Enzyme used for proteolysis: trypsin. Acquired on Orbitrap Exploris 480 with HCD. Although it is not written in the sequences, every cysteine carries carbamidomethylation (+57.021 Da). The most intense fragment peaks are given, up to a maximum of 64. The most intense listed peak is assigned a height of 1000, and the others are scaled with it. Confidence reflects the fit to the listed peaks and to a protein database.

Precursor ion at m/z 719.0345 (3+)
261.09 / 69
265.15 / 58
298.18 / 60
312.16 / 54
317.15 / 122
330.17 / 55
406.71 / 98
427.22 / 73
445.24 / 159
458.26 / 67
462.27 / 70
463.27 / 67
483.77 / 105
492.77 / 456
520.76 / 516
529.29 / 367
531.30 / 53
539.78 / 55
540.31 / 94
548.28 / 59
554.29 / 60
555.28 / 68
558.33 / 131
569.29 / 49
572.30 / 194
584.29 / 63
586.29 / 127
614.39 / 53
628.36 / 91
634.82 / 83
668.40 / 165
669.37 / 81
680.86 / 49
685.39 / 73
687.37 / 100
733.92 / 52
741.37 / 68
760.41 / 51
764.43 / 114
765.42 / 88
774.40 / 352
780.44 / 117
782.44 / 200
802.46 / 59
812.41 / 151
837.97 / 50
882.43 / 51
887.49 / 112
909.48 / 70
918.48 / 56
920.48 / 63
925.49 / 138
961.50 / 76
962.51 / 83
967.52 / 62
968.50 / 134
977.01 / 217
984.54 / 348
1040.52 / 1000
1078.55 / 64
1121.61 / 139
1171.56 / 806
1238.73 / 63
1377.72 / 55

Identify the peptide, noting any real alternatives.
MENRPLALDMPLSELKNPS [0.99]

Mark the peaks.
b2 = 261.09, internal PLS = 298.18, internal LSE-H2O = 312.16, y3 = 317.15, internal LSE = 330.17, b7++ = 406.71, internal PLSE = 427.22, y4 = 445.24, internal SELK = 458.26, y9-H2O++ = 483.77, y9++ = 492.77, b9++ = 520.76, internal PLSEL = 540.31, y5 = 558.33, b10++ = 586.29, b11++ = 634.82, internal PLSELK = 668.40, y6 = 687.37, b6 = 741.37, y7 = 774.40, b7 = 812.41, y8 = 887.49, b8 = 925.49, y9-NH3 = 967.52, b17++ = 977.01, y9 = 984.54, b9 = 1040.52, b10 = 1171.56

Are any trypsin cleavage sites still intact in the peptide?
1 missed: after K16.

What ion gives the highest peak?
That peak, m/z 1040.52, is b9: the first 9 residues (MENRPLALD), charge 1+.

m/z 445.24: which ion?
That's y4 at m/z 445.24, in other words the last 4 residues (KNPS), charge 1+.

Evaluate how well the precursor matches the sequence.
The calculated m/z is 719.0344, so the error is +0.2 ppm.